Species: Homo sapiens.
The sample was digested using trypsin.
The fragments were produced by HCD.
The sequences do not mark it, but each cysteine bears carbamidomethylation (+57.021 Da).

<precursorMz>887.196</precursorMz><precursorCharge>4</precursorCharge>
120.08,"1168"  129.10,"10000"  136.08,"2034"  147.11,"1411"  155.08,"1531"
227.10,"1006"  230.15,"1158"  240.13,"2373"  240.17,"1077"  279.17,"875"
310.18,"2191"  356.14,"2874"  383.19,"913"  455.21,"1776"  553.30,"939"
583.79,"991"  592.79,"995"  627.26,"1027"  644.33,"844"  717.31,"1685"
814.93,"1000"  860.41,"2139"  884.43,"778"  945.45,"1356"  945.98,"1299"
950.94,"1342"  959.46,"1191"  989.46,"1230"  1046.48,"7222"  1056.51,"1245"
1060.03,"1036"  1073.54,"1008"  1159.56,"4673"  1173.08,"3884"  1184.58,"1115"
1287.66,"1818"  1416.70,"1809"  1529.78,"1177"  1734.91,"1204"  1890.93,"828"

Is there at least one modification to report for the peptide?
Yes. Present: carbamylation on the N-terminus.

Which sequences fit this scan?
(carb)-KLDEDSLTKQPEEVFDVLEKLGEGSYGSVYK, 99%

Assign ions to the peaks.
129.10 y1-H2O | 1046.48 y10 | 1159.56 y11 | 1173.08 y21(2+) | 356.14 int(PEE) | 310.18 y2 | 860.41 y8 | 136.08 immonium Y | 1287.66 y12 | 1416.70 y13 | 455.21 int(PEEV) | 717.31 int(PEEVFD) | 147.11 y1 | 945.45 b8 | 950.94 b16-NH3(2+) | 945.98 y17(2+) | 1056.51 b9-NH3 | 989.46 y9 | 959.46 b16(2+) | 1529.78 y14 | 120.08 immonium F | 230.15 int(TK) | 1184.58 b10-NH3 | 1060.03 y19(2+) | 627.26 b5-NH3 | 1073.54 b9 | 227.10 int(PE) | 814.93 y15(2+) | 592.79 b10-NH3(2+) | 553.30 y5 | 383.19 b3-NH3 | 644.33 y12(2+) | 1890.93 y17

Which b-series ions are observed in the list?
b8, b9 and b16.

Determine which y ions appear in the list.
y1, y2, y5, y8, y9, y10, y11, y12, y13, y14, y15, y17, y19 and y21.